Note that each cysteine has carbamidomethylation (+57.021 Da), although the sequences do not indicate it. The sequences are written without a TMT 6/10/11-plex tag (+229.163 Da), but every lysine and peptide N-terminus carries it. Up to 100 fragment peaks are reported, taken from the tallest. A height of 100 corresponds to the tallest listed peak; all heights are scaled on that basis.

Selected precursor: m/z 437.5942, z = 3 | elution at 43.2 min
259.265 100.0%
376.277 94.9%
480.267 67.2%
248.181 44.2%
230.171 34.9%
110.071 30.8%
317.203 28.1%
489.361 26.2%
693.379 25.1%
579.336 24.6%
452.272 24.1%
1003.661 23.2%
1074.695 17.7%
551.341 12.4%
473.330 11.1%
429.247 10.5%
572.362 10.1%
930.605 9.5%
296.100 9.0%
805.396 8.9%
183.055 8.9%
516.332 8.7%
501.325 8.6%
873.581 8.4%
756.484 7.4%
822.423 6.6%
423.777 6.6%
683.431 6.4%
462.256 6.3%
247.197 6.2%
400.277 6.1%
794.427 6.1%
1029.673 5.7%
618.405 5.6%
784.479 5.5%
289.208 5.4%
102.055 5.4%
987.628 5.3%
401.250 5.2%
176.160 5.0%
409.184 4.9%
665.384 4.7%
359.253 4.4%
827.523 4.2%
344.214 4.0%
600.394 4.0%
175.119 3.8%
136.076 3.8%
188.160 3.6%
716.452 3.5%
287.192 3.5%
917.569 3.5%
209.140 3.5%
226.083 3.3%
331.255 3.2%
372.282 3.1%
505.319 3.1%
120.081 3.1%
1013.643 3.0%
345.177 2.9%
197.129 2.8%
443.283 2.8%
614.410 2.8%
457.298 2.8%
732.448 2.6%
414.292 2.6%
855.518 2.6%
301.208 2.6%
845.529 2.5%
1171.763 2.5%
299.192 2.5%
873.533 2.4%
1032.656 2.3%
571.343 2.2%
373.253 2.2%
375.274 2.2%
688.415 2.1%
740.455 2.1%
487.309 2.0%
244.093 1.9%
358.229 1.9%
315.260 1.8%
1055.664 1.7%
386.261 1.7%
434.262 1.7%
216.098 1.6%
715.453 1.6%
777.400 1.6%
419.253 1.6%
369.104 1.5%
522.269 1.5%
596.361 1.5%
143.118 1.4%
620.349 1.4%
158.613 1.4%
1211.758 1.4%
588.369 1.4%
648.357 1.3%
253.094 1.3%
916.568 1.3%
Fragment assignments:
E immonium	102.055
Y immonium	136.076
cleaved tag	230.171
a1	289.208
b1	317.203
y1-NH3	359.253
y1	376.277
a2	452.272
b2-H2O	462.256
b2	480.267
y2	489.361
a3	551.341
b3	579.336
y3-H2O	600.394
y3	618.405
a4	665.384
b4	693.379
y4	732.448
a5	794.427
b5-NH3	805.396
b5	822.423
Assignment: SYVNELK - confident, 99%
Molecular formula: C54[13C]8H101N11[15N]2O17; Theoretical neutral mass: 1309.7647 Da; Share of listed intensity explained: 45%; Cleavages seen: 6 of 6; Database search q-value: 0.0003; Protein: Probable inactive metalloprotease YmfF (ymfF, O31764); Location: 2-8

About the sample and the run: The sample is from Bacillus subtilis PY79. Experimental condition: strain: PY79; material: mature spores; extract: high pH reversed-phase peptide fraction; fraction: 4. Protein cleavage by trypsin. Acquisition instrument: Orbitrap Fusion.